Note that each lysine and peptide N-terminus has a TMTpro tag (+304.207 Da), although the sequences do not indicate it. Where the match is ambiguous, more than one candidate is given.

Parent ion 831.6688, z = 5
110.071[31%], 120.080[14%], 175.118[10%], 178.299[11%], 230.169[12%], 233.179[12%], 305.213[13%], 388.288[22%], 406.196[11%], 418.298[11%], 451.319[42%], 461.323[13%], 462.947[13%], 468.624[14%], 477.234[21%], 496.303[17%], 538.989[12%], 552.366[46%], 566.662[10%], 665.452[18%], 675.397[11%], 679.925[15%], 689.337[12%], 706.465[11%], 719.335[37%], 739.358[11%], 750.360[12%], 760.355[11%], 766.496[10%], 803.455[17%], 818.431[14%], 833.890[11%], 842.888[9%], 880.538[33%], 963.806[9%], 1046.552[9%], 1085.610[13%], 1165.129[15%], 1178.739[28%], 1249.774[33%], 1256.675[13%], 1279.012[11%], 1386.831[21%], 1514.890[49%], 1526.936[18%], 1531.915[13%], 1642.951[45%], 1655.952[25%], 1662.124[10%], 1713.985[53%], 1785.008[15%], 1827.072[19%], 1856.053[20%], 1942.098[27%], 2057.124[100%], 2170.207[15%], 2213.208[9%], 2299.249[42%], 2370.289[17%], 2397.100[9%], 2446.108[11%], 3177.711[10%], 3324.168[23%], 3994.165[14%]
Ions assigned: 451.319 is y1, 552.366 is y2, 665.452 is y3, 766.496 is y4, 880.538 is y5, 706.465 is y7²⁺, 1526.936 is y8, 1785.008 is y10, 1856.053 is y11, 2213.208 is y14, 1256.675 is y17²⁺, 461.323 is b3²⁺, 1178.739 is b5, 1249.774 is b6, 1386.831 is b7, 462.947 is b7³⁺, 1514.890 is b8, 1642.951 is b9, 1713.985 is b10, 1827.072 is b11, 1942.098 is b12, 2057.124 is b13, 2170.207 is b14, 1085.610 is b14²⁺, 2299.249 is b15, 2370.289 is b16, 110.071 is H immonium, 305.213 is tag ion
Peptide matches: {"KALQEAHQQALDDLQ[+0.9840]AEEDKVNTLTK": "highly likely, 90%", "KALQEAHQQALDDLQAEEDKVNTLTK selected as M+1": "less likely, 10%"}
The 1 Da shift has two readings: isotope or deamidation.
Elemental formula: C156[13C]28H305N39[15N]8O59; Precursor error: +1.5 ppm; Bond coverage: 20 of 25; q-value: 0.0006; Order not shown by the fragments: K1-L3, Q4-E5, K20-V21

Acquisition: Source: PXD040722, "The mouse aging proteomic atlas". Sample origin: Mus musculus. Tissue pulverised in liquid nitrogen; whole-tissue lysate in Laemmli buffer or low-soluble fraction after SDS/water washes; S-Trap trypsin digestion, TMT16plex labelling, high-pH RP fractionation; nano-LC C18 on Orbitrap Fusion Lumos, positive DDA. The sample: strain: C57BL/6J; genotype: wild type; mixed in run: ages 6, 15, 24 and 30 months. Cleaved with trypsin. Spectrometer: Orbitrap Fusion Lumos.